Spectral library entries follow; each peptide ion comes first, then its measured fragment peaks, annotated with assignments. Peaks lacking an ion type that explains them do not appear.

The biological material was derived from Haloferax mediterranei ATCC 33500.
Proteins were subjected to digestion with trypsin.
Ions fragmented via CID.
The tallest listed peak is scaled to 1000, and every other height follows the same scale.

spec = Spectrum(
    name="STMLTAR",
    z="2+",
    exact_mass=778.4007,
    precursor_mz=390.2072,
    Mz=[86.096,104.052,157.108,161.092,171.078,175.119,189.090,245.133,302.112,320.124,346.689,347.207,381.197,460.288,591.332,692.367],
    rel_int=[77,210,187,1000,105,79,958,247,288,199,93,404,705,387,769,185],
    ann=["immonium L/I","immonium M","y1-H2O","a2","b2-H2O","y1","b2","int ML","b3-H2O","b3","y6^2","y3","prec-H2O^2","y4","y5","y6"]
)
Conf.: 0.98